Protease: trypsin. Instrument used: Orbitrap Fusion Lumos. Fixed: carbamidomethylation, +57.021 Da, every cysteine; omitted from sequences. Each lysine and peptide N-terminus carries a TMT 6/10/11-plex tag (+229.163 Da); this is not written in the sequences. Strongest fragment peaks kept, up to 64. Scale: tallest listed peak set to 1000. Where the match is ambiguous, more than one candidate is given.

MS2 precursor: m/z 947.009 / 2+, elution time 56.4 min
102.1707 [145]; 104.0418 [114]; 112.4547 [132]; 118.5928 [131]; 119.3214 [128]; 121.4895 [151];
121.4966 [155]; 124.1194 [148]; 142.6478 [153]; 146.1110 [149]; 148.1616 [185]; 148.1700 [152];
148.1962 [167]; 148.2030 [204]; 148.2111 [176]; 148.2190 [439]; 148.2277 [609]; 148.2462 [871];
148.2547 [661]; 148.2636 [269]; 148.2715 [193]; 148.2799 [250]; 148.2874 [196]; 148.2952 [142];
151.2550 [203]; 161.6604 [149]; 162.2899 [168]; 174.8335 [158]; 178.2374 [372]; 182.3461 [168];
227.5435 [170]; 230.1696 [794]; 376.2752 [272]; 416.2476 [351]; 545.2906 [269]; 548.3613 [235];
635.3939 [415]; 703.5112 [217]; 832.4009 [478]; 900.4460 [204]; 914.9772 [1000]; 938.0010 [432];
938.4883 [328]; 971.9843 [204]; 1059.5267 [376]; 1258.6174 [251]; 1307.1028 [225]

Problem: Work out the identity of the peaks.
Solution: [(230.1696, "whole tag"), (376.2752, "y1"), (416.2476, "b1"), (545.2906, "b2"), (548.3613, "y3"), (635.3939, "y4"), (832.4009, "b5"), (938.0010, "prec-H2O++"), (938.4883, "prec-NH3++"), (1059.5267, "b7"), (1258.6174, "b9")]

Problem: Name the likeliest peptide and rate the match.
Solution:
- WETGEVQAQSTAK (confidence 0.99)

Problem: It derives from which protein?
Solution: Lymphocyte specific protein 1 (LSP1, A0ABI7W3R6), residues 276 to 288.

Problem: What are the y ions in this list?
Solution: y1, y3 and y4.

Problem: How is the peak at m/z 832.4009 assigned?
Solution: The identity of the m/z 832.4009 peak is b5: the first 5 residues (WETGE), charge 1+.